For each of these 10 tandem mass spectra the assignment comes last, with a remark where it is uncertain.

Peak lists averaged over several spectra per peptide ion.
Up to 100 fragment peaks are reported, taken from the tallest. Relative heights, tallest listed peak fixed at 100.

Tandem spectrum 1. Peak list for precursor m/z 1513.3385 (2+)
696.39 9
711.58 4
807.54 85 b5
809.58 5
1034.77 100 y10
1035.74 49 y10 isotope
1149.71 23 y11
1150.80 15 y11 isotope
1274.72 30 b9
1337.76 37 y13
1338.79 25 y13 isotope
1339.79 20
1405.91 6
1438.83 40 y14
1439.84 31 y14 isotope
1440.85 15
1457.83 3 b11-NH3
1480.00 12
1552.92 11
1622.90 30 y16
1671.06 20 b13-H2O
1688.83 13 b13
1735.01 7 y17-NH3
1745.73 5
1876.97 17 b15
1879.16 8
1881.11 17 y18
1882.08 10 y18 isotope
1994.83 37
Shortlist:
1. (itraq8)-GFLGQPQLEEALTGMDLVIIPAGVPR, 90%
Theoretical neutral mass: 3024.6625 Da
Intensity explained: 81%
Cleavages seen: 8 of 25

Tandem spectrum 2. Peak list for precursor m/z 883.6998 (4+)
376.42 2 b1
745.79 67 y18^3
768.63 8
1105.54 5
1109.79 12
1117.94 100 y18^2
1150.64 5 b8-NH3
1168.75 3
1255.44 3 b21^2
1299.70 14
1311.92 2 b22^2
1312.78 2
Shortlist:
1. (itraq8)-AEPSVYDTMPTGPDAPPEHVILDENTK(itraq8), 60%
2. something unlisted, 40%

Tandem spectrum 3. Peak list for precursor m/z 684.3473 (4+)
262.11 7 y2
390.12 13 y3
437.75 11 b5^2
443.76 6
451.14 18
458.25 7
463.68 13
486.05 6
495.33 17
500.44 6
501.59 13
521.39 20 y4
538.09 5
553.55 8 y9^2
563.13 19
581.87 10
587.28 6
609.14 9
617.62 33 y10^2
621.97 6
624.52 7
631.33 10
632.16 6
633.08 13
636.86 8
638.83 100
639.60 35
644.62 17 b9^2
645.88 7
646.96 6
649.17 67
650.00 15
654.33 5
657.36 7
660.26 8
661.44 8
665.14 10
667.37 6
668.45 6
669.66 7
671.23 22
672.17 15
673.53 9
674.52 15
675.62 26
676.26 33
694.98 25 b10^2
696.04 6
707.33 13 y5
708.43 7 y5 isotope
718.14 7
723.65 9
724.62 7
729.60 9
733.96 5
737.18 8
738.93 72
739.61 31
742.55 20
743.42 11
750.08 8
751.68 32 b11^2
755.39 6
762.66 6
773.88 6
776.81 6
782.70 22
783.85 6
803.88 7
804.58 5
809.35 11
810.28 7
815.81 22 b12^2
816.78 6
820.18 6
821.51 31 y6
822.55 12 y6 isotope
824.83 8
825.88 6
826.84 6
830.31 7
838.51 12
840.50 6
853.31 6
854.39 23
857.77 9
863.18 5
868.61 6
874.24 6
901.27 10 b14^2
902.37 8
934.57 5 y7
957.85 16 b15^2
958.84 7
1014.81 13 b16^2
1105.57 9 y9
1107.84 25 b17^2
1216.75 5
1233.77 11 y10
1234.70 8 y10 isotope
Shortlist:
1. (itraq8)-FLGHN(deam)GEINTIQGNLNWMQSR, 98%
Theoretical neutral mass: 2733.3600 Da
Intensity explained: 26%
Cleavages seen: 11 of 20

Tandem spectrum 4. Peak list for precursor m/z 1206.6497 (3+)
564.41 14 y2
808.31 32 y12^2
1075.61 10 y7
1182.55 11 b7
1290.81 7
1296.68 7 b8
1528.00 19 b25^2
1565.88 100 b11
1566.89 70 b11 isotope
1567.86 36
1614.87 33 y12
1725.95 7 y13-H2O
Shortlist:
1. (itraq8)-YAIIC(cam)QENGLVPIVEPEVLTDGSHDIK(itraq8), 60%
2. something unlisted, 40%

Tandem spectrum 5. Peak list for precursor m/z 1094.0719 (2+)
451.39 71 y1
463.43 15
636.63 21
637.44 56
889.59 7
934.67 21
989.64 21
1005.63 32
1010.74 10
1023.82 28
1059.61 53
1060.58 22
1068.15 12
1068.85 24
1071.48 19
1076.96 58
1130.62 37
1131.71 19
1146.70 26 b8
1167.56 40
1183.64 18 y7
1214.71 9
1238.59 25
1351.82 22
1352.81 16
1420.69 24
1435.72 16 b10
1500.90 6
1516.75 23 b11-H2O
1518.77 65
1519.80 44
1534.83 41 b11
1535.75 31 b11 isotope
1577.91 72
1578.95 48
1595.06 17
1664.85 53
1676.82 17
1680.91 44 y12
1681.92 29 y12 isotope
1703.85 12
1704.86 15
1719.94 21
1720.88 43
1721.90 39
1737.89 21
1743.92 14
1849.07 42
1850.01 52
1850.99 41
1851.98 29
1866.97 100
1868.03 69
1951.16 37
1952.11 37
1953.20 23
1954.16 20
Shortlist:
1. (itraq8)-W(ox)SPELAAAC(cam)EVW(ox)K(itraq8), 90%
Theoretical neutral mass: 2186.1292 Da
Intensity explained: 16%
Cleavages seen: 6 of 12

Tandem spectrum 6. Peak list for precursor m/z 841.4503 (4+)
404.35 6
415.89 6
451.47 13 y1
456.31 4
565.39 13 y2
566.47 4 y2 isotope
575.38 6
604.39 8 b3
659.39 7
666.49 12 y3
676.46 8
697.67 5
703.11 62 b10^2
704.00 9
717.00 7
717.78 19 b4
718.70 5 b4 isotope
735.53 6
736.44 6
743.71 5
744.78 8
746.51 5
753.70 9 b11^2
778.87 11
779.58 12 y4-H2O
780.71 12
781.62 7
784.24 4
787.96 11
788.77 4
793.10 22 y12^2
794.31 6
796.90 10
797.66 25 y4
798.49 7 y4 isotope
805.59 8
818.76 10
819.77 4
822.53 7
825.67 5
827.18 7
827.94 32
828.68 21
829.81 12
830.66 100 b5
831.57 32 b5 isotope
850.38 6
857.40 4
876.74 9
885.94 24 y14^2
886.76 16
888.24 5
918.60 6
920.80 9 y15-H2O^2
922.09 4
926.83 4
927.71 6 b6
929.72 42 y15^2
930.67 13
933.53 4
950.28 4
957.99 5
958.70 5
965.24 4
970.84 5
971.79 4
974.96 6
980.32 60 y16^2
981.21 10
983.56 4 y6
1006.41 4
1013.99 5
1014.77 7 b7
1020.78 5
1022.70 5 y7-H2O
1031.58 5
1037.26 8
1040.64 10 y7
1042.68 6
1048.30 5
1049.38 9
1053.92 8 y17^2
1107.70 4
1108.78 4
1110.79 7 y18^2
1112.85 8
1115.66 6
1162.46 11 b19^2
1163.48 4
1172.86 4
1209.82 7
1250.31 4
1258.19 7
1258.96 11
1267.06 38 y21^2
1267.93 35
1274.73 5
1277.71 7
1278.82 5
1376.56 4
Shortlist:
1. (itraq8)-GLELIPSENFTSVSVM(ox)QAVGSVMTNK(itraq8), 99%
Theoretical neutral mass: 3361.7723 Da
Intensity explained: 52%
Cleavages seen: 17 of 25

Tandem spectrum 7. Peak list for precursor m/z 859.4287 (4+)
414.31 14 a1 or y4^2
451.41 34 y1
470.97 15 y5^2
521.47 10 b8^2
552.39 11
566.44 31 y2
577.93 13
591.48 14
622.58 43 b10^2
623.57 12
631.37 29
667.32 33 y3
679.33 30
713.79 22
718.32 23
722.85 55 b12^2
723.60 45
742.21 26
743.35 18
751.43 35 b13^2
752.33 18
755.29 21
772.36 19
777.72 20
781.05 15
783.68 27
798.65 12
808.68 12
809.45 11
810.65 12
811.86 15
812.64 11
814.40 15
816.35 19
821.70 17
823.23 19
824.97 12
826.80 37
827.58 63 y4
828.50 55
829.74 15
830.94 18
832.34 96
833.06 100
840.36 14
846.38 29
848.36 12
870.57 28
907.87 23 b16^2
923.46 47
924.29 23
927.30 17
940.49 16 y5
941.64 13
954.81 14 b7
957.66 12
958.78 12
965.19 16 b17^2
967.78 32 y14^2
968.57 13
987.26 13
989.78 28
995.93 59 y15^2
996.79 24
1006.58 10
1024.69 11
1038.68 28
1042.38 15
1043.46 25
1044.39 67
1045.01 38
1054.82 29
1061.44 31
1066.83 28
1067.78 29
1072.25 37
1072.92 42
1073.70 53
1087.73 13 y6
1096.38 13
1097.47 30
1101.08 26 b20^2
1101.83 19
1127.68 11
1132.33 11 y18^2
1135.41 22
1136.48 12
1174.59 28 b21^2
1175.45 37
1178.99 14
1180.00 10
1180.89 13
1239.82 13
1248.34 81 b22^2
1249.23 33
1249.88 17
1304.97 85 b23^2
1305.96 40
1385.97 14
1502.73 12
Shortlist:
1. (itraq8)-HTGAGILSMANSGPNTN(deam)GSQFFIC(cam)TDK(itraq8), 65%
2. (itraq8)-HTGAGILSMANSGPN(deam)TNGSQFFIC(cam)TDK(itraq8), 25%

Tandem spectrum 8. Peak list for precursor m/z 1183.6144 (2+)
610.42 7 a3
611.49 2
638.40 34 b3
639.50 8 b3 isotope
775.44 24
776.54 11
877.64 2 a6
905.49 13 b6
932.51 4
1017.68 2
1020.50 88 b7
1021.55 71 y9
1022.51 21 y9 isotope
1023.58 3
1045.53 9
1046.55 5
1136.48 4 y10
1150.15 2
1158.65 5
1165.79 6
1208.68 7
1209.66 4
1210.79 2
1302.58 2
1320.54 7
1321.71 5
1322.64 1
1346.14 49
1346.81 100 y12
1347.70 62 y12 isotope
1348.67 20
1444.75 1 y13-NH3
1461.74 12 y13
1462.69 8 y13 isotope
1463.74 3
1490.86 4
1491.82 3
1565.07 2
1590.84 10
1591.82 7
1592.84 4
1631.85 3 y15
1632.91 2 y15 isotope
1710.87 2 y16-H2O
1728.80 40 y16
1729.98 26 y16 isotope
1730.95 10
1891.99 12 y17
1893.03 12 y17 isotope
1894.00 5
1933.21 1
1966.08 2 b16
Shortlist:
1. (itraq8)-GIYPAVDPLDSTSTMLQ(deam)PR, 90%
Theoretical neutral mass: 2365.2142 Da
Intensity explained: 71%
Cleavages seen: 8 of 18

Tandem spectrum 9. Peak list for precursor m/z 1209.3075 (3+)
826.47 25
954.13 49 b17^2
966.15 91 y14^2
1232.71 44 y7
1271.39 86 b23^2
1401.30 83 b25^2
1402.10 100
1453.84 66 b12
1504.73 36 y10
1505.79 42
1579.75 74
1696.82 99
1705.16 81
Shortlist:
1. (itraq8)-LSHVGPGVLSMANAGPNTNGSQFFIC(cam)TIK(itraq8), 90%
Theoretical neutral mass: 3624.9006 Da
Intensity explained: 52%
Cleavages seen: 7 of 28

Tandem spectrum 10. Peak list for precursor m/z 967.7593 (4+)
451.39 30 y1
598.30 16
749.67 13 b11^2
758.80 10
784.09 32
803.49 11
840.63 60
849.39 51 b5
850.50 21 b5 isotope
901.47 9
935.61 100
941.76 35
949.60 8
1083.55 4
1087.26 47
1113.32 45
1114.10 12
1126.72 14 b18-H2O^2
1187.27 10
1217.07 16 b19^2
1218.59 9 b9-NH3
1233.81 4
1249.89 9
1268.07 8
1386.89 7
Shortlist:
1. (itraq8)-GFNLILSGEFDSLPEQAFYLVGN(deam)IDEATAK(itraq8), 40%
2. (itraq8)-GFN(deam)LILSGEFDSLPEQAFYLVGNIDEATAK(itraq8), 15%
3. (itraq8)-GFNLILSGEFDSLPEQ(deam)AFYLVGNIDEATAK(itraq8), 5%
4. something unlisted, 40%

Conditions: The biological source of the sample is Arabidopsis thaliana. Ions fragmented via CID. Fragment m/z values are accurate only to about 0.5.